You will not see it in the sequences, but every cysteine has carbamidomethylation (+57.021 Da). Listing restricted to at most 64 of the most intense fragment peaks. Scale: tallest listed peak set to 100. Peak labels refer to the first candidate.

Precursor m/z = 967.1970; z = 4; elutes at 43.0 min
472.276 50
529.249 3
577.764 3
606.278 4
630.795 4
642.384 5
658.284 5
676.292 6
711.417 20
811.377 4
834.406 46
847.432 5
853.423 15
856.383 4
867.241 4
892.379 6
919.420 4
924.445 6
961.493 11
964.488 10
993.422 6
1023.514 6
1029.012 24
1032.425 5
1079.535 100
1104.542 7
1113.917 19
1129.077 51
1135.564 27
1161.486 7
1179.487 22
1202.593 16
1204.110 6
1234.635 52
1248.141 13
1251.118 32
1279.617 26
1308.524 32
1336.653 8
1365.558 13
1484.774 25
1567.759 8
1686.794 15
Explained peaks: {"472.28": "y4", "642.38": "y6 +GI", "961.49": "y8 +W[+31.9898]T", "1135.56": "y10 +SS", "1234.64": "y11 +V", "1484.77": "y13 +HI", "964.49": "y17++", "1029.01": "y18++ +E", "1079.54": "y19++ +T", "1129.08": "y20++ +V", "1202.59": "y21++ +M[+15.9949]", "1251.12": "y22++ +P", "834.41": "y22+++", "1279.62": "y23++ +G", "853.42": "y23+++", "676.29": "b6", "892.38": "b8 +SE", "993.42": "b9 +T", "1179.49": "b11 +GE", "1308.52": "b12 +E", "1365.56": "b13 +G", "1686.79": "y31-H2O++", "529.25": "b5-H2O", "658.28": "b6-H2O", "1032.43": "b10-H2O", "1161.49": "b11-H2O"}
Proposed peptides:
- EMSKAESETGEEGPM[+15.9949]VTESDIQHIVSSW[+31.9898]TGIPVEK	80%
- EMSKAESETGEEGP[+15.9949]MVTESDIQHIVSSW[+31.9898]TGIPVEK	5%
- something else	15%
These differ only in where the modification sits.
Observed mass: 3864.759 Da

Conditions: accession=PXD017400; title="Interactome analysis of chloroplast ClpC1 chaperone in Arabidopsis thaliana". Sample: Arabidopsis thaliana. Strep-Tactin XT affinity purification, SDS-PAGE, 6 gel slices per lane, in-gel trypsin digestion, nanoLC C18 100 min gradient, Q Exactive data-dependent MS/MS. The sample: material: rosette leaf, StrepTactin affinity eluate. Digested with trypsin. Spectrometer: Q Exactive.